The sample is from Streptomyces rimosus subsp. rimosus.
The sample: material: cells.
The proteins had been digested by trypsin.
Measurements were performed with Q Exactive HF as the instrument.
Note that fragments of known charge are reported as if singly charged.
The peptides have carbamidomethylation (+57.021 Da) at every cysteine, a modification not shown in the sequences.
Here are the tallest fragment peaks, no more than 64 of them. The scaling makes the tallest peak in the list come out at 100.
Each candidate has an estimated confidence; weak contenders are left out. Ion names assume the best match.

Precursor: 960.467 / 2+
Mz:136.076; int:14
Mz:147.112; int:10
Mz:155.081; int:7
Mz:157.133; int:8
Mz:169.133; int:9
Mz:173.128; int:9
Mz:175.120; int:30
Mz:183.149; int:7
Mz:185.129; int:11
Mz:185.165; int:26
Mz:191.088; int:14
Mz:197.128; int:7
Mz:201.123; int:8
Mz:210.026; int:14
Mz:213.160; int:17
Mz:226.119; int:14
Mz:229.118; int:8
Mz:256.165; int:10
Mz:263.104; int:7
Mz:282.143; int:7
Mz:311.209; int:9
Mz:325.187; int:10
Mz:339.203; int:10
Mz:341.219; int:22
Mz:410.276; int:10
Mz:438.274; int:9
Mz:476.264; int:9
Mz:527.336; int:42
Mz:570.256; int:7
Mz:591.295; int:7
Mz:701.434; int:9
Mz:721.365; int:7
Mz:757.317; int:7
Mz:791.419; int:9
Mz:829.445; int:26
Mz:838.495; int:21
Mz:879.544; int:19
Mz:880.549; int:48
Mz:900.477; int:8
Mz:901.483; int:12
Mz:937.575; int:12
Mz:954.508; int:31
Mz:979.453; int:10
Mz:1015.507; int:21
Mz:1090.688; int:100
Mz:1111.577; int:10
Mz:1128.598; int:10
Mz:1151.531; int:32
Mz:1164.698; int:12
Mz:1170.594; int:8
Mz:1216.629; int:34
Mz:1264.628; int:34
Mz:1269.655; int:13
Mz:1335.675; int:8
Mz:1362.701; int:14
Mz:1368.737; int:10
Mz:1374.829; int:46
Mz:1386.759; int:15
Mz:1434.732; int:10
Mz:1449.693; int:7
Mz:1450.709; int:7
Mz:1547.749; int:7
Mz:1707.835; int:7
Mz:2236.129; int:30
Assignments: {"y1 +R": 175.120, "y6": 721.365, "y8 +EE": 979.453, "y10 +TA": 1151.531, "y11 +L": 1264.628, "y12 +A": 1335.675, "y13 +N": 1449.693, "b2 +ID": 229.118, "a2": 201.123}
Call: IDIENALTAEEAEQAFR [very likely, 90%]
Chemical formula: C82H130N22O31 | Calculated mass: 1918.9272 Da | Share of listed intensity explained: 14% | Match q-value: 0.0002 | Source protein: Nicotinate-nucleotide--dimethylbenzimidazole phosphoribosyltransferase (cobU1, A0ABY3Z9E9) | Location: 142-158